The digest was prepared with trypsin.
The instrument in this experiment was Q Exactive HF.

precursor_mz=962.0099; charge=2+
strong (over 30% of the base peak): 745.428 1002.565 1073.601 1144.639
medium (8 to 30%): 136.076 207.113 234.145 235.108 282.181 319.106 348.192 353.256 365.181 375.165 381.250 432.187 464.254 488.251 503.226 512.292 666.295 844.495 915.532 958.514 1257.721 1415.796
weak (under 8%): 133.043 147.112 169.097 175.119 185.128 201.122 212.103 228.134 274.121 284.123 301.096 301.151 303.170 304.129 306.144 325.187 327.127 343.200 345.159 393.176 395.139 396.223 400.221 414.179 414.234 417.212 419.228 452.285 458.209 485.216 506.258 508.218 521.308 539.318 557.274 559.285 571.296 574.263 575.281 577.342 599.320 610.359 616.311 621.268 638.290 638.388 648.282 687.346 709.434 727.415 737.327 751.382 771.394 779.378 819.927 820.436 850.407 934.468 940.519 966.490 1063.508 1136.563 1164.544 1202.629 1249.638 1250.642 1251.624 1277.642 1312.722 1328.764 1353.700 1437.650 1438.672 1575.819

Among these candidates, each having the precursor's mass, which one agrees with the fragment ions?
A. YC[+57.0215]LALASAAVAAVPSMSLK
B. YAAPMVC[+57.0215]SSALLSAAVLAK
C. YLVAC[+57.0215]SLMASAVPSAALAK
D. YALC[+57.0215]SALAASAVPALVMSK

Result: D, YALC[+57.0215]SALAASAVPALVMSK. Looking at matched b and y ions, we get 8 for A, 3 for B, 1 for C and 21 for D.

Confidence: secure, 99%
Annotated peaks: 147.112 [y1] | 234.145 [y2] | 365.181 [y3] | 464.254 [y4] | 577.342 [y5] | 745.428 [y7] | 844.495 [y8] | 915.532 [y9] | 1002.565 [y10] | 1073.601 [y11] | 1144.639 [y12] | 1257.721 [y13] | 1328.764 [y14] | 1415.796 [y15] | 1575.819 [y16] | 235.108 [b2] | 348.192 [b3] | 508.218 [b4] | 666.295 [b6] | 779.378 [b7] | 850.407 [b8] | 727.415 [y7-H2O] | 648.282 [b6-H2O] | 207.113 [a2] | 751.382 [a7] | 169.097 [int(PA)] | 185.128 [int(AL)] | 274.121 [int(LC[+57.0215])] | 282.181 [int(PAL)] | 301.096 [int(C[+57.0215]SA-H2O)] | 301.151 [int(AASA)] | 319.106 [int(C[+57.0215]SA)] | 343.200 [int(SALA)] | 345.159 [int(ALC[+57.0215])] | 381.250 [int(VPAL)] | 512.292 [int(PALVM)] | 599.320 [int(PALVMS)] | 133.043 [Imm-C(cam)] | 136.076 [Imm-Y]